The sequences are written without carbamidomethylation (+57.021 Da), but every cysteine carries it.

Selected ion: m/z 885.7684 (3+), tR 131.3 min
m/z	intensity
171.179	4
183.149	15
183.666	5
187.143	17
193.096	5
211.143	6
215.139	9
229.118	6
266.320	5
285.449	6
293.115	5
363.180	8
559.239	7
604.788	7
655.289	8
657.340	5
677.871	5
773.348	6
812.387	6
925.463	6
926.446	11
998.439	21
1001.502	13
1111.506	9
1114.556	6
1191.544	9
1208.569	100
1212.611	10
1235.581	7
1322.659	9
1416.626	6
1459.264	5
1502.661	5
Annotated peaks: y3 +GMR (363.18); y5 +YE (655.29); y8 +NTQ (998.44); y9 +I (1111.51); y10 +P (1208.57); y10^2 (604.79); b2 +TI (215.14); b11 (1235.58); y10-17 (1191.54); b9-18 (925.46); b9-17 (926.45); a2 (187.14); internal-LP-28 (183.15); internal-LP (211.14); internal-ID (229.12); internal-YE (293.12)
Plausible peptides:
1. TIIDNTDLGYEVLPINTQYEGMR 90%
Molecular formula: C116H183N29O40S | Error: -2.4 ppm | Matched intensity: 69% | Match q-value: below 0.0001 | Protein's organism: Homo sapiens

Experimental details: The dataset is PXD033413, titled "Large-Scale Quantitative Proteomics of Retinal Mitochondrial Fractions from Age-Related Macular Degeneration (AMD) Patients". Species sampled: Homo sapiens. Sample conditions: material: retinal pigment epithelium, organelle-enriched fraction; clinical group: no AMD (Minnesota Grading System stage 1). Digestion protease: trypsin. Recorded on Orbitrap Fusion Lumos.